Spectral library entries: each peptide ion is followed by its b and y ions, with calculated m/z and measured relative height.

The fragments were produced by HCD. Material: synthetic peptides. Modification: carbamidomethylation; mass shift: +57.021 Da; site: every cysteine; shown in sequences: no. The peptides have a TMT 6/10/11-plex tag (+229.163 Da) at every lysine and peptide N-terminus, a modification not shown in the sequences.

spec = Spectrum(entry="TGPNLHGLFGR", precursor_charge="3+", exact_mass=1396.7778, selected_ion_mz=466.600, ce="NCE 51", mzs=np.array([175.12, 232.14, 331.22, 343.69, 379.21, 388.24, 485.29, 492.29, 549.31, 599.34, 686.37, 712.42]), intensities=np.array([29, 7, 39, 2, 8, 100, 3, 5, 30, 49, 5, 5]), assignment=["y1", "y2", "b1", "y6^2", "y3", "b2", "b3", "y4", "y5", "b4", "y6", "b5"])

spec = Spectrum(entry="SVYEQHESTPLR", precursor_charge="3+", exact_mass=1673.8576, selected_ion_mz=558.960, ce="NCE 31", mzs=np.array([175.12, 317.20, 385.26, 416.27, 420.22, 484.25, 486.30, 487.25, 551.77, 573.34, 579.33, 595.29, 645.81, 679.84, 702.38, 708.38, 836.44, 839.44, 967.50]), intensities=np.array([33, 5, 12, 20, 36, 6, 13, 25, 45, 86, 36, 11, 7, 3, 100, 71, 96, 40, 5]), assignment=["y1", "b1", "y3", "b2", "y7^2", "y8^2", "y4", "b6^2", "b7^2", "y5", "b3", "b8^2", "b9^2", "y11^2", "y6", "b4", "b5", "y7", "y8"])

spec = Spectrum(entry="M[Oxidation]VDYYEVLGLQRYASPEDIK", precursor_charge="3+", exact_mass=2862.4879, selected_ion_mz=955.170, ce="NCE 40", mzs=np.array([376.28, 377.21, 415.74, 476.27, 489.36, 591.30, 604.39, 654.36, 718.39, 733.43, 754.36, 774.93, 803.44, 830.48, 859.99, 909.52, 917.51, 974.04, 988.55, 1046.47, 1055.57, 1137.10, 1145.54, 1151.61, 1194.62, 1244.15, 1258.62, 1307.72, 1315.64, 1605.88, 1718.96]), intensities=np.array([58, 12, 3, 2, 100, 8, 19, 2, 2, 6, 6, 2, 6, 43, 6, 11, 20, 3, 15, 11, 6, 16, 5, 15, 21, 5, 3, 2, 3, 3, 3]), assignment=["y1", "b1", "y5^2", "b2", "y2", "b3", "y3", "y9^2", "y10^2", "y4", "b4", "y11^2", "y12^2", "y5", "y13^2", "y14^2", "y6", "y15^2", "y7", "b6", "y16^2", "y17^2", "b7", "y8", "y18^2", "y19^2", "b8", "y9", "b9", "y12", "y13"])

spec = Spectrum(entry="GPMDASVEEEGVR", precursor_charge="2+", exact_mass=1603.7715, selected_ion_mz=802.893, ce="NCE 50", mzs=np.array([175.12, 274.19, 287.19, 331.21, 384.24, 460.25, 515.28, 589.29, 630.31, 701.35, 718.34, 788.38, 817.41, 887.45, 904.44, 975.47, 1016.49]), intensities=np.array([98, 8, 55, 56, 9, 23, 18, 14, 100, 24, 3, 29, 2, 4, 3, 8, 3]), assignment=["y1", "y2", "b1", "y3", "b2", "y4", "b3", "y5", "b4", "b5", "y6", "b6", "y7", "b7", "y8", "y9", "b8"])

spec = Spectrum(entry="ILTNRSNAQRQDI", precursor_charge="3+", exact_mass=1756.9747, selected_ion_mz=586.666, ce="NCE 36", mzs=np.array([132.10, 247.13, 343.25, 414.27, 456.34, 514.81, 531.29, 550.32, 557.39, 614.35, 651.83, 659.35, 692.40, 708.37, 730.38, 844.43, 931.46]), intensities=np.array([29, 29, 43, 57, 71, 43, 14, 57, 43, 100, 29, 29, 29, 57, 29, 14, 29]), assignment=["y1", "y2", "b1", "b5^2", "b2", "b7^2", "y4", "b8^2", "b3", "b9^2", "y11^2", "y5", "b10^2", "y12^2", "y6", "y7", "y8"])